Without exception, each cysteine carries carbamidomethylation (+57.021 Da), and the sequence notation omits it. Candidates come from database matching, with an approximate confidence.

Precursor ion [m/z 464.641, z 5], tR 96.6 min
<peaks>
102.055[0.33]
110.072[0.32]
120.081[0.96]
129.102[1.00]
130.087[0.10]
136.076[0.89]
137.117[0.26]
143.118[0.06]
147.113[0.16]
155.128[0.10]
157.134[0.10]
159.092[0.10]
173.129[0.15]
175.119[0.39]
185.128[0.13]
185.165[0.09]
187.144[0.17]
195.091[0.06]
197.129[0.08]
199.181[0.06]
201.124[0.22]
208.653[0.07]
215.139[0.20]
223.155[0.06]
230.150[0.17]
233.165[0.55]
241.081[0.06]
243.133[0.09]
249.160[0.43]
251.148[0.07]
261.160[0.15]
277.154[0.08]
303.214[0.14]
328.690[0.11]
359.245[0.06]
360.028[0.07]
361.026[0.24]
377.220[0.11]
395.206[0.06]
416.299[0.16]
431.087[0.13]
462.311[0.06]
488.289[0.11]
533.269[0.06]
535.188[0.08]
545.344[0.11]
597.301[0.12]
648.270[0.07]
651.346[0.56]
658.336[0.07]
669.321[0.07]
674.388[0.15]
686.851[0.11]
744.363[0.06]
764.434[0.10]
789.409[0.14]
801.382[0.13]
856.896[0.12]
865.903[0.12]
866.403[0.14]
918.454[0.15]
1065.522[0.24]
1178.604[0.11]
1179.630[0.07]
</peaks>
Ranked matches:
* VTKFIEGGDGHLFEDEEIKR (0.99)
Elemental formula: C103H159N27O34; Intensity explained: 40%; Backbone bonds with an ion: 15 of 19; From protein: Periostin (POSTN, Q15063); Organism: Homo sapiens; Precursor neutral mass: 2318.169 Da; Order not fixed by the main ion series: V1-T2, K3-I5
Fragment annotation: 175.119 -> y1 +R | 303.214 -> y2 +K | 416.299 -> y3 +I | 208.653 -> y3 2+ | 545.344 -> y4 +E | 674.388 -> y5 +E | 789.409 -> y6 +D | 395.206 -> y6 2+ | 918.454 -> y7 +E | 1065.522 -> y8 +F | 533.269 -> y8 2+ | 1178.604 -> y9 +L | 658.336 -> y10 2+ +H | 686.851 -> y11 2+ +G | 744.363 -> y12 2+ +D | 801.382 -> y14 2+ +GG | 865.903 -> y15 2+ +E | 201.124 -> b2 +VT | 328.690 -> y5-H2O 2+ | 856.896 -> y15-H2O 2+ | 173.129 -> a2 | 377.220 -> int TKF | 102.055 -> imm. E | 110.072 -> imm. H | 120.081 -> imm. F | 866.403 -> y15 2+ M+1

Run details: Sample from Homo sapiens. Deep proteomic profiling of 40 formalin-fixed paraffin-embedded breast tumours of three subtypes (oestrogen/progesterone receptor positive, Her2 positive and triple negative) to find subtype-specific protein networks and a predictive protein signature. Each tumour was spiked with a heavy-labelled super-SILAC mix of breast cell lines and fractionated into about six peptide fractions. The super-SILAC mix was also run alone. The sample: material: breast tumour tissue (FFPE) spiked with super-SILAC mix. Digestion: trypsin. Peptide fragmentation: HCD.